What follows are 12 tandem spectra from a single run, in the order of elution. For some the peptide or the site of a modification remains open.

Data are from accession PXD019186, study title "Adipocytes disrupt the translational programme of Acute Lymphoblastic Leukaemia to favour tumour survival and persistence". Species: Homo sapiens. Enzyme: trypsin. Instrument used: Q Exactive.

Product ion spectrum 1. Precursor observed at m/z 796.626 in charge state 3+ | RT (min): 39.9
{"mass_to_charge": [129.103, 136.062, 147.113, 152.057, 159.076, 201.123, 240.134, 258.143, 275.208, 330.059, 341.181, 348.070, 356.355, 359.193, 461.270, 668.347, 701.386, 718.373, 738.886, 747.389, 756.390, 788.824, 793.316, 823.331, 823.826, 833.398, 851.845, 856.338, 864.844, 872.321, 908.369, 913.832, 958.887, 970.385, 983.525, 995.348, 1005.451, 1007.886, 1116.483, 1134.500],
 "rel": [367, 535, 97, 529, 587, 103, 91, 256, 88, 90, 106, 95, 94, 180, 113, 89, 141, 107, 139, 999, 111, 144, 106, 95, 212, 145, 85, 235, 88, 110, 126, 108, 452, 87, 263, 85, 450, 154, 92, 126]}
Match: TGVTSTS[Phospho]DS[Phospho]EEEGDDQEGEKK
Conf.: 70%
Alternatives: TGVTS[Phospho]TSDS[Phospho]EEEGDDQEGEKK - 10%; TGVTST[Phospho]SDS[Phospho]EEEGDDQEGEKK - 10%
Ions assigned (first sequence): 159.076 is b2, 1005.451 is y9, 129.103 is y1-18, 258.143 is b3, 359.193 is b4, 833.398 is y7, 788.824 is y14-98^2, 1134.500 is y10, 461.270 is y4, 872.321 is y15-98^2, 718.373 is y6, 341.181 is b4-18, 147.113 is y1, 1116.483 is y10-18, 240.134 is b3-18, 275.208 is y2

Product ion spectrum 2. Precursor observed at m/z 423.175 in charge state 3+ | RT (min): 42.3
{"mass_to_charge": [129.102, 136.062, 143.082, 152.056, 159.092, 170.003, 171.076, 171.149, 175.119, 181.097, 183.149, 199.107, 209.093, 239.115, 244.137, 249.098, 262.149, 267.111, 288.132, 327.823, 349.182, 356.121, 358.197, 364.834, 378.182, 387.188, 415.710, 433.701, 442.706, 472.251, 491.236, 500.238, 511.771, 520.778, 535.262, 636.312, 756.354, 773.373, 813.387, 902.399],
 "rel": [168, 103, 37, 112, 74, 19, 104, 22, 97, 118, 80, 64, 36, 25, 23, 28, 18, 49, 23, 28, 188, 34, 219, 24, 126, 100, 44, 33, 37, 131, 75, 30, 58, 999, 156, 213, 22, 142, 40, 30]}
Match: ST[Phospho]PEHTWSSR
Conf.: 65%
Alternatives: S[Phospho]TPEHTWSSR - 35%
Ions assigned (first sequence): 636.312 is y5, 349.182 is y3, 535.262 is y4, 773.373 is y6, 378.182 is y6-18^2, 171.076 is b2-98, 387.188 is y6^2, 175.119 is y1, 491.236 is y8-18^2, 159.092 is immonium W, 442.706 is y7-18^2, 500.238 is y8^2, 902.399 is y7, 244.137 is y2-18, 756.354 is y6-17, 262.149 is y2

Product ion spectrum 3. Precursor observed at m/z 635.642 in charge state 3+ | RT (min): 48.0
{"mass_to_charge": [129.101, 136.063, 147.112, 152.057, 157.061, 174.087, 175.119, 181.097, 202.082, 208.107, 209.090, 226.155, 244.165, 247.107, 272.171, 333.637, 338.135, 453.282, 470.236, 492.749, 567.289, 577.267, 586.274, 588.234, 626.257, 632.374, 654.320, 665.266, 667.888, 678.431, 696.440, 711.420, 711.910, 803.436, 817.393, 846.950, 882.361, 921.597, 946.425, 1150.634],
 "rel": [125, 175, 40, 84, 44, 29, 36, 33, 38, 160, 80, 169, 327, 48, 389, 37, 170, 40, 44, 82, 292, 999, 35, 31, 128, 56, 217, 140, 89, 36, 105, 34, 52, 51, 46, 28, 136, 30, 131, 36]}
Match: NSS[Phospho]DSAIDNPKPNKLPK
Conf.: 75%
Alternatives: NSSDS[Phospho]AIDNPKPNKLPK - 20%
Ions assigned (first sequence): 244.165 is y2, 226.155 is y2-18, 129.101 is y1-18, 696.440 is y6, 667.888 is y12^2, 632.374 is y11^2, 803.436 is y15-98^2, 147.112 is y1, 202.082 is b2, 921.597 is y8, 174.087 is a2, 846.950 is y16-98^2

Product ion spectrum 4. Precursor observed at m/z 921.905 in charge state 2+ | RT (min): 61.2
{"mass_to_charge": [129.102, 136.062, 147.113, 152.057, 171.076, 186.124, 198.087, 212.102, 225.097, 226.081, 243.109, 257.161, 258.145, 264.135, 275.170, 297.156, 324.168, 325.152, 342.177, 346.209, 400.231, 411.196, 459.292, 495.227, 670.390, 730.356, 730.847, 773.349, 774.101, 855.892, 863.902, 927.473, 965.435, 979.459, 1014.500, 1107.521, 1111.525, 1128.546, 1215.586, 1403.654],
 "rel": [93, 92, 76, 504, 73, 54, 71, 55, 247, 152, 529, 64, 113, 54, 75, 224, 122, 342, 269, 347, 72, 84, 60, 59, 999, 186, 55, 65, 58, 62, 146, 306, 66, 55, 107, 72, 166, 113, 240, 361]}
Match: QNVSTSNSGS[Phospho]MPNLAQK
Conf.: 80%
Alternatives: QNVSTSNS[Phospho]GSMPNLAQK - 15%
Ions assigned (first sequence): 670.390 is y6, 243.109 is b2, 1403.654 is y14-98, 346.209 is y3, 325.152 is b3-17, 927.473 is y9-98, 342.177 is b3, 225.097 is b2-18, 1215.586 is y12-98, 226.081 is b2-17, 324.168 is b3-18, 1128.546 is y11-98, 258.145 is y2-17, 1014.500 is y10-98, 129.102 is y1-18, 411.196 is b4-18, 147.113 is y1, 275.170 is y2, 257.161 is y2-18, 459.292 is y4, 212.102 is internal-PN

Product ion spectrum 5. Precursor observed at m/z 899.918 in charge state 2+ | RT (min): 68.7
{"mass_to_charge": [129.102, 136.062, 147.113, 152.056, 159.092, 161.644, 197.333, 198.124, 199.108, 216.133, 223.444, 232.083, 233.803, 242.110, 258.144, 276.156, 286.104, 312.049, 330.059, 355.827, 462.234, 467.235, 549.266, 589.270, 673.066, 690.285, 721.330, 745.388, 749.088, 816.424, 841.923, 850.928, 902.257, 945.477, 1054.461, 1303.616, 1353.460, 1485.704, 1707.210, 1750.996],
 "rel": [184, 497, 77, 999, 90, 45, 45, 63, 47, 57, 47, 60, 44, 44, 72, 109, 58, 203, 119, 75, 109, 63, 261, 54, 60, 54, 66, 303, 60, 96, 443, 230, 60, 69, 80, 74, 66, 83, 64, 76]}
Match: KSS[Phospho]LTQEEAPVSWEK
Conf.: 85%
Alternatives: KS[Phospho]SLTQEEAPVSWEK - 10%; KSSLT[Phospho]QEEAPVSWEK - 5%
Modifications: phosphorylation on S3
Residues the ladder does not order: K1-S2, S3-L4, T5-E7, P10-V11
Ions assigned (first sequence): 745.388 is y6, 549.266 is y4, 850.928 is precursor-98^2, 129.102 is y1-18, 462.234 is y3, 276.156 is y2, 816.424 is y7, 159.092 is immonium W, 147.113 is y1, 1303.616 is y11, 258.144 is y2-18, 945.477 is y8, 198.124 is b2-18, 216.133 is b2, 199.108 is b2-17

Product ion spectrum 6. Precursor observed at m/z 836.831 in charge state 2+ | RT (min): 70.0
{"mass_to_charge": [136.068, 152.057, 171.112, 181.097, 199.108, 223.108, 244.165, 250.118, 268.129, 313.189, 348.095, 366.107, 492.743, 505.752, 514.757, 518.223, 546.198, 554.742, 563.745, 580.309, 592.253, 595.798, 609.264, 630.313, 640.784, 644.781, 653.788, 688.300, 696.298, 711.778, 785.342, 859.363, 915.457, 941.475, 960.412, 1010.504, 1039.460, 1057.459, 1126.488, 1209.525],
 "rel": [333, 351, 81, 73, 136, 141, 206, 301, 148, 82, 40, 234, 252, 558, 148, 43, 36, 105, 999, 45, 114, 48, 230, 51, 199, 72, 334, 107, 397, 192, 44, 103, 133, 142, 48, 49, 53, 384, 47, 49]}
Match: YSPTS[Phospho]PTYSPTS[Phospho]PK
Conf.: 95%
Alternatives: none
Modifications: phosphorylation on S5 and phosphorylation on S12
Residues the ladder does not order: Y1-S2, P3-S5, P10-S12, P13-K14
Ions assigned: 563.745 is y10-98^2, 696.298 is y6, 1057.459 is y9, 366.107 is internal-PTS[Phospho], 609.264 is y5, 244.165 is y2, 711.778 is y12^2, 223.108 is a2, 199.108 is internal-PT, 859.363 is y7, 313.189 is y3-98, 171.112 is internal-PT-28, 181.097 is internal-PT-18, 1039.460 is y9-18, 960.412 is y8, 1126.488 is y10-98, 518.223 is b5-98, 348.095 is internal-PTS[Phospho]-18

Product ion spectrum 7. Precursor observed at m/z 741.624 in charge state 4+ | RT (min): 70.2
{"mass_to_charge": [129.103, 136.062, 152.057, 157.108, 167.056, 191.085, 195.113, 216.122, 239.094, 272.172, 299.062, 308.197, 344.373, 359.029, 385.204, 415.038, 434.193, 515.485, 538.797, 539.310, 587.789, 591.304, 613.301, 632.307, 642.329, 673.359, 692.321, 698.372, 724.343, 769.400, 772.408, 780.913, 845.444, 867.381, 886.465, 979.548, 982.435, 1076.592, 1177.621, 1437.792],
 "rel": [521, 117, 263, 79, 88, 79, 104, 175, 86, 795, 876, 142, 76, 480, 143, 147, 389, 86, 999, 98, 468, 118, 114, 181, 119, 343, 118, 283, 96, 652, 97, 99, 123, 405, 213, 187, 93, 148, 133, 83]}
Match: VSKPSQLQAHTPASQQTPPLPPYAS[Phospho]PR
Conf.: 90%
Alternatives: none
Modifications: phosphorylation on S25
Residues the ladder does not order: V1-H10, T11-A13, S14-Q15, Q16-T17, P18-L20, P21-S25, P26-R27
Ions assigned: 538.797 is b10^2, 272.172 is y2, 769.400 is y7-98, 587.789 is y10^2, 867.381 is y7, 434.193 is y7^2, 673.359 is b13^2, 886.465 is b17-18^2, 979.548 is y9-98, 1076.592 is b10, 385.204 is y7-98^2, 308.197 is internal-PPL, 613.301 is internal-PASQQT, 195.113 is internal-PP, 780.913 is b15^2, 772.408 is b15-17^2, 157.108 is y1-18

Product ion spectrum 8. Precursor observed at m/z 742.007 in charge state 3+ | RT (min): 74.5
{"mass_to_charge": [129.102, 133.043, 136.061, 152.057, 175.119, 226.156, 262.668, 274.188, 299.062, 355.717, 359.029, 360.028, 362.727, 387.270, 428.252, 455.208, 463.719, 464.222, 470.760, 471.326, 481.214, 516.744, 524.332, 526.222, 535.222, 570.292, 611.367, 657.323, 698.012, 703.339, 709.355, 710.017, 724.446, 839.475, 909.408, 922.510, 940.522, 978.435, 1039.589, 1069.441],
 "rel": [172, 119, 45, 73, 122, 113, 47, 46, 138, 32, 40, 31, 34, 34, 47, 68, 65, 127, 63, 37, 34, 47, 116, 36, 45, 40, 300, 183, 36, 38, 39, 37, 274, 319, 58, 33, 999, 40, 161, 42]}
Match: KPTDGASSS[Phospho]NC[Carbamidomethyl]VTDISHLVR
Conf.: 45%
Alternatives: KPTDGASS[Phospho]SNC[Carbamidomethyl]VTDISHLVR - 40%; KPTDGAS[Phospho]SSNC[Carbamidomethyl]VTDISHLVR - 10%
Ions assigned (first sequence): 940.522 is y8, 839.475 is y7, 611.367 is y5, 724.446 is y6, 657.323 is b7, 1039.589 is y9, 175.119 is y1, 133.043 is immonium C(cam), 524.332 is y4, 226.156 is b2, 470.760 is y8^2, 262.668 is y4^2, 274.188 is y2, 570.292 is b6, 709.355 is precursor-98^3, 387.270 is y3, 362.727 is y6^2, 922.510 is y8-18

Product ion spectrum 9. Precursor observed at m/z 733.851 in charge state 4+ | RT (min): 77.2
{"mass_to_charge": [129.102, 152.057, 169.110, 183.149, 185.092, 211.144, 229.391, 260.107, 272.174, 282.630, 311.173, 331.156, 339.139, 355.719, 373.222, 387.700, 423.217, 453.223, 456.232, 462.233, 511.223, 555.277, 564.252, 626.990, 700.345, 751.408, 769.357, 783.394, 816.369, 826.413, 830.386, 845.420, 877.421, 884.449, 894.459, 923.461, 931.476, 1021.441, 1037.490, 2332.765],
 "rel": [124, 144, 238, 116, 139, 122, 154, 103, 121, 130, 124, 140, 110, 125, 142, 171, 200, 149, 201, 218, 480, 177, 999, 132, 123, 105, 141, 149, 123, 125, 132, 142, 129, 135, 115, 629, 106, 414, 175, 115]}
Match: HGGSPQPLATTPLSQEPVNPPSEAS[Phospho]PTR
Conf.: 75%
Alternatives: HGGSPQPLATTPLSQEPVNPPS[Phospho]EASPTR - 15%
Ions assigned (first sequence): 564.252 is b6, 923.461 is y9-98, 511.223 is y9^2, 1021.441 is y9, 462.233 is y9-98^2, 423.217 is b9^2, 555.277 is internal-PLSQE, 1037.490 is y10-98, 387.700 is b8^2, 845.420 is b9, 373.222 is y3, 331.156 is b7^2, 185.092 is internal-SP, 282.630 is b6^2, 826.413 is y8-98, 311.173 is internal-PVN, 211.144 is internal-PL, 183.149 is internal-PL-28, 894.459 is y17-98^2, 339.139 is b4

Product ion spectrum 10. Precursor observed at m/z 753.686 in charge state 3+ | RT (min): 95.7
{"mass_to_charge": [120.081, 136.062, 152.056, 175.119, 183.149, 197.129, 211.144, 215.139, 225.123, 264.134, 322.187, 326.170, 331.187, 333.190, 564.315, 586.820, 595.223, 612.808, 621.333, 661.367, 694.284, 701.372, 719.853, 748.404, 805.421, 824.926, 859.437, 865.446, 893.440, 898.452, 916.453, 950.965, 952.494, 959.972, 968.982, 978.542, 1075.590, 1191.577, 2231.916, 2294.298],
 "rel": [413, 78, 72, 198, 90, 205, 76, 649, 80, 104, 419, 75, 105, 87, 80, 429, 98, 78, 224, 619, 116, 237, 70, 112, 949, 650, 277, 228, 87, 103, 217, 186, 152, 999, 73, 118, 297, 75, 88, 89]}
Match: ELSNS[Phospho]PLRENSFGSPLEFR
Conf.: 99%
Alternatives: none
Modifications: phosphorylation on S5
Residues the ladder does not order: E1-S5, P6-L7, R8-S11, L16-E17
Ions assigned: 959.972 is y17-98^2, 805.421 is y7, 824.926 is y14^2, 215.139 is a2, 661.367 is y5, 322.187 is y2, 120.081 is immonium F, 859.437 is y15-98^2, 916.453 is y16-98^2, 175.119 is y1, 952.494 is y8, 748.404 is y6, 331.187 is y5^2, 183.149 is internal-PL-28, 564.315 is y4, 225.123 is b2-18, 211.144 is internal-PL, 719.853 is y12^2

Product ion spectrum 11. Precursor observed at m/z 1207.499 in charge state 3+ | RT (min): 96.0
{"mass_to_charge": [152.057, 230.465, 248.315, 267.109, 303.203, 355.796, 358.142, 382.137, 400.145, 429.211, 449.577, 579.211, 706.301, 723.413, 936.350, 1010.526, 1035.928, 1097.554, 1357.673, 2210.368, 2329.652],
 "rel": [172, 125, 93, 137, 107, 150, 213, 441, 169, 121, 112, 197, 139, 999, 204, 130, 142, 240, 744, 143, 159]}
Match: [Gln->pyro-Glu]-QGSGSSQPMEVQEGYGFGS[Phospho]GDDPYSSAEPHVSGVK
Conf.: 25%
Alternatives: [Gln->pyro-Glu]-QGSGSSQPMEVQEGY[Phospho]GFGSGDDPYSSAEPHVSGVK - 10%; [Gln->pyro-Glu]-QGS[Phospho]GSSQPMEVQEGYGFGSGDDPYSSAEPHVSGVK - 10%; [Gln->pyro-Glu]-QGSGSS[Phospho]QPMEVQEGYGFGSGDDPYSSAEPHVSGVK - 10%
Ions assigned (first sequence): 723.413 is y7, 1357.673 is y13, 382.137 is b5-18, 1097.554 is y11, 358.142 is internal-PME, 400.145 is b5, 1010.526 is y10, 303.203 is y3

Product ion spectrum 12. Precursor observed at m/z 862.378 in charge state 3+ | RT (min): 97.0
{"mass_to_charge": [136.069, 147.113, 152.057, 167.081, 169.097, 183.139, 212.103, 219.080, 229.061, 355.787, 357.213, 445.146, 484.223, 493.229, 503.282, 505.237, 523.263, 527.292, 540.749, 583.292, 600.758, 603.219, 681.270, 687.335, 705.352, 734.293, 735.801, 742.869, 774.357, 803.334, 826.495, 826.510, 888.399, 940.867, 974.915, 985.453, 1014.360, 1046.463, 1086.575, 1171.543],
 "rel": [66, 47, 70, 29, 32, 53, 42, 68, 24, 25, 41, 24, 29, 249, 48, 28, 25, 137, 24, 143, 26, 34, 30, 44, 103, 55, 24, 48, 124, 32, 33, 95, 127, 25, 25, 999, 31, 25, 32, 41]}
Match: SMVS[Phospho]PVPS[Phospho]PTGTISVPNSC[Carbamidomethyl]PASPR
Conf.: 60%
Alternatives: SMVS[Phospho]PVPSPTGT[Phospho]ISVPNSC[Carbamidomethyl]PASPR - 15%; SMVS[Phospho]PVPSPT[Phospho]GTISVPNSC[Carbamidomethyl]PASPR - 10%
Ions assigned (first sequence): 985.453 is y9, 493.229 is y9^2, 583.292 is b6-98, 527.292 is y5, 888.399 is y8, 774.357 is y7, 219.080 is b2, 212.103 is internal-PN, 1171.543 is y11, 169.097 is internal-PA, 681.270 is b6, 484.223 is b5-98